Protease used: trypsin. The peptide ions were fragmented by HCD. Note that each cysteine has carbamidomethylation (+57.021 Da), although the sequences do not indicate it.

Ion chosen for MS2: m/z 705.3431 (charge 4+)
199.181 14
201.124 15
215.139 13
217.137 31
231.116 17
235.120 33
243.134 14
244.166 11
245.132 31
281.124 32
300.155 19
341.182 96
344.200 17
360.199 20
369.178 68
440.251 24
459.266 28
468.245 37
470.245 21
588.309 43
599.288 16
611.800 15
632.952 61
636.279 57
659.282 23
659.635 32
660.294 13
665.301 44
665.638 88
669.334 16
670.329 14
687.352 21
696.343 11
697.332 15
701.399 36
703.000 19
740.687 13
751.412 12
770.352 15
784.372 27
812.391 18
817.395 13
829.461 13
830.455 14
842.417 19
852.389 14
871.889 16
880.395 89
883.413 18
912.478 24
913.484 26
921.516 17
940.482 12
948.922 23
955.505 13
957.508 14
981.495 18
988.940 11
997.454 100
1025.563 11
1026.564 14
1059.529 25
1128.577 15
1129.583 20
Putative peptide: [Gln->pyro-Glu]-QSGLVMLLPHGYEGMGPEHSSARPER - 90%
Modifications: cyclisation to pyroglutamate on the N-terminus; Molecular formula: C121H188N36O38S2; Mass error: +3.8 ppm; Explained intensity: 49%; Cleavages seen: 10 of 25; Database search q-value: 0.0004; Neutral mass: 2817.343 Da; Residues whose order the peaks leave open: Q1-L4, G11-Y12, E13-M15, G16-E18, H19-R26
Identified fragments: 341.182 a4, 344.200 internal LVM, 369.178 b4, 440.251 a5, 468.245 b5, 470.245 y8++, 599.288 b6, 611.800 y11++, 632.952 y17+++, 665.301 y18+++, 665.638 y18+++ iso1, 696.343 b13-NH3++, 703.000 y19+++, 740.687 y20+++, 770.352 y14++, 784.372 y21+++, 817.395 y22+++, 871.889 y16-NH3++, 880.395 y16++, 948.922 y17++, 988.940 y18-NH3++, 997.454 y18++
Further peaks fit a co-eluting peptide: KIENQIGELEQQLEVANR [z=3] - 360.199 y3, 459.266 y4, 588.309 y5, 701.399 y6, 912.478 b8, 957.508 y8, 1025.563 b9